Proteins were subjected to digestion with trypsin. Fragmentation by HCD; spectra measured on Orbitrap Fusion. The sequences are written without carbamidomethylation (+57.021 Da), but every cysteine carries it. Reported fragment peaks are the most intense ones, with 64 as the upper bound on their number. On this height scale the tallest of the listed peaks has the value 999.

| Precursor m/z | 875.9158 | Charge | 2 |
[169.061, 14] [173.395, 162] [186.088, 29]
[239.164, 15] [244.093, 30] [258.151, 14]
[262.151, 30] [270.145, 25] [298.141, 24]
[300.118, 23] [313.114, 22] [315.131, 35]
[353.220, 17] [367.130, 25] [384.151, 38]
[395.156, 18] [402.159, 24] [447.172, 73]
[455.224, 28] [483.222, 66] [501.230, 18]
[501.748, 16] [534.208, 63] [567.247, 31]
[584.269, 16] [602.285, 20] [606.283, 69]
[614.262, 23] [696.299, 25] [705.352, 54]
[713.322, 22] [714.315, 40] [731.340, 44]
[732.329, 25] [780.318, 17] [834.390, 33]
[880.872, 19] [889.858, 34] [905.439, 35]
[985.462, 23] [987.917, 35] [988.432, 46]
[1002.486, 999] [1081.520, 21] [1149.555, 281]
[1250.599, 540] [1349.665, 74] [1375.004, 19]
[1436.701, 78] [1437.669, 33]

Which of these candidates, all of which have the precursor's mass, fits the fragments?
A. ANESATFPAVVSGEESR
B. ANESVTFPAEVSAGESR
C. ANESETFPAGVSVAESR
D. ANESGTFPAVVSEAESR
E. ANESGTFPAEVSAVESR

Pick B, ANESVTFPAEVSAGESR. Totals of matched b and y ions: 6 for A, 16 for B, 6 for C, 6 for D and 6 for E.

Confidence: almost certain
Peaks accounted for: 169.061 is b2-NH3, 186.088 is b2, 244.093 is internal-NE, 262.151 is y2, 298.141 is internal-PAE, 315.131 is b3, 384.151 is b4-H2O, 402.159 is b4, 483.222 is b5-H2O, 501.230 is b5, 501.748 is y10++, 584.269 is b6-H2O, 602.285 is b6, 606.283 is y6, 705.352 is y7, 731.340 is b7-H2O, 732.329 is b7-NH3, 834.390 is y8, 905.439 is y9, 985.462 is y10-NH3, 1002.486 is y10, 1149.555 is y11, 1250.599 is y12, 1349.665 is y13, 1436.701 is y14